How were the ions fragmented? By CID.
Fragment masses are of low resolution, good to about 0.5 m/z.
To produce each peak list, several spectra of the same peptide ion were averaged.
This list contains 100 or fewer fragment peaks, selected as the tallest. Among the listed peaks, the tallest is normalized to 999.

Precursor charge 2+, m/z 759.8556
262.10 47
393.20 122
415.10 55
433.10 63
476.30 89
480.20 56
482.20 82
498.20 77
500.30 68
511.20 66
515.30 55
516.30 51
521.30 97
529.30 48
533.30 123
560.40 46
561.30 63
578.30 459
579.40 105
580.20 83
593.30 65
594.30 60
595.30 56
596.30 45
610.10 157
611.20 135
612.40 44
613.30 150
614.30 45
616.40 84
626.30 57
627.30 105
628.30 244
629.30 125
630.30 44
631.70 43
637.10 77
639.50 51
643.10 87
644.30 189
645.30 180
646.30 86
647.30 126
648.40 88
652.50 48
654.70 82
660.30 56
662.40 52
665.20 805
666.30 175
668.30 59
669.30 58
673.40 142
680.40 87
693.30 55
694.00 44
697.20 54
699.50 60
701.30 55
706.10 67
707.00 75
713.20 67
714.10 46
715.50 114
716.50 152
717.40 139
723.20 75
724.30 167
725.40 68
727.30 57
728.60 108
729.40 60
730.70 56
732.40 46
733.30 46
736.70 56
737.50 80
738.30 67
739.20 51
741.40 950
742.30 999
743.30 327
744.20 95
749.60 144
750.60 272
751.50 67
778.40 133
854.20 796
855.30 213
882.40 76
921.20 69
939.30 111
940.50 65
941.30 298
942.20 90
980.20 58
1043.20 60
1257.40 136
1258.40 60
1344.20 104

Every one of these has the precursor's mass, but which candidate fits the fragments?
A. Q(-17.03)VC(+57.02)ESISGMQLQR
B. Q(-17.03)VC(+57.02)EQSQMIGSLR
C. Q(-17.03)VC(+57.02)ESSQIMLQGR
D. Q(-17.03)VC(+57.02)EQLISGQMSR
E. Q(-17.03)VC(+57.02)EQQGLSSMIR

Option D. The number of matched b and y ions is 4 for A, 5 for B, 4 for C, 14 for D and 6 for E.

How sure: 0.99
Marked peaks:
m/z 262.10: y2
m/z 393.20: y3
m/z 482.20: b4-H2O
m/z 500.30: b4
m/z 521.30: y4
m/z 561.30: y5-NH3
m/z 578.30: y5
m/z 579.40: y5 isotope
m/z 610.10: b5-H2O
m/z 628.30: b5
m/z 629.30: b5 isotope
m/z 647.30: y6-H2O
m/z 654.70: y11++
m/z 665.20: y6
m/z 666.30: y6 isotope
m/z 723.20: b6-H2O
m/z 724.30: b6-NH3
m/z 725.40: b6-NH3 isotope
m/z 741.40: b6
m/z 778.40: y7
m/z 854.20: b7
m/z 855.30: b7 isotope
m/z 941.30: b8
m/z 942.20: b8 isotope
m/z 1257.40: b11
m/z 1258.40: b11 isotope